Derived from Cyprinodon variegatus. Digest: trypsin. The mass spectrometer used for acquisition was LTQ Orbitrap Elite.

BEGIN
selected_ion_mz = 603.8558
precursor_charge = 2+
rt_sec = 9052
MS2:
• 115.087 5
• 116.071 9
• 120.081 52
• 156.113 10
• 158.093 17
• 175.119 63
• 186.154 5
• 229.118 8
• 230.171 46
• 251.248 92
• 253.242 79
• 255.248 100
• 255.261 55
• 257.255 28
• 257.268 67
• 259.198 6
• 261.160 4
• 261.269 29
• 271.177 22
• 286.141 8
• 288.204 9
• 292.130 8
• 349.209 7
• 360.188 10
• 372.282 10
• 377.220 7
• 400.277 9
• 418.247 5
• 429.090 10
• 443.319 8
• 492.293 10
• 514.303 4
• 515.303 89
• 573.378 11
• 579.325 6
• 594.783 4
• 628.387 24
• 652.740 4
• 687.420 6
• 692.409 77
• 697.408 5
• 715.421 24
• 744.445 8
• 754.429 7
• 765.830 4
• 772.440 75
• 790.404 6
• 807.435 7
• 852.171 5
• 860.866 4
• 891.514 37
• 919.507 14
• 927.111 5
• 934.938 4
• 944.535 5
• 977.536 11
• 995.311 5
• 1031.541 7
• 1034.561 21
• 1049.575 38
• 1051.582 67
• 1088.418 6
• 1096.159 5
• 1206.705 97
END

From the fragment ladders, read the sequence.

With a charge of 2+, the precursor at m/z 603.8558 amounts to 1205.697 Da as a neutral molecule.

Here is the y series, read from the C-terminus and starting from water plus a proton (19.018):
y1 175.119: +156.101 = R
y2 288.204: +113.085 = L/I
y4 492.293: +204.089 = perhaps F + G (order unknown)
y5 579.325: +87.032 = S
y6 692.409: +113.084 = L/I
y7 807.435: +115.026 = D
Gap between the last y ion and the whole peptide (MH+): 399.27 = perhaps A + V, or G + L/I, after taking off the terminal +229.16 (order unknown)

b ions: N-terminus first, starting mass one proton (1.007):
b2 400.277: +399.270 = perhaps A + V, or G + L/I, after taking off the terminal +229.16 (order unknown)
b3 515.303: +115.026 = D
b4 628.387: +113.084 = L/I
b5 715.421: +87.034 = S
b6 772.440: +57.019 = G
b7 919.507: +147.067 = F
How far from the last b ion to MH+ minus water? 269.19 = perhaps L/I + R (order unknown)

These steps get as far as <399.270>DLSGFLR, leaving the gaps open. Leu and Ile weigh the same, so both are written L.

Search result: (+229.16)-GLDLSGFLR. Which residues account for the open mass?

399.270 = (+229.16)-GL (calculated 399.268)
Peptide mass: 1205.697 Da (calculated).

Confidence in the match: firm, 99%
Marked peaks: Imm-F (120.081); y1-NH3 (158.093); y1 (175.119); intact tag (230.171); a1 (259.198); y2-NH3 (271.177); y2 (288.204); internal-SGF (292.130); a2 (372.282); b2 (400.277); y3-NH3 (418.247); y4 (492.293); b3 (515.303); y5 (579.325); b4 (628.387); a5 (687.420); y6 (692.409); b5-H2O (697.408); b5 (715.421); a6 (744.445); b6-H2O (754.429); b6 (772.440); y7-NH3 (790.404); y7 (807.435); a7 (891.514); b7 (919.507); precursor (1206.705)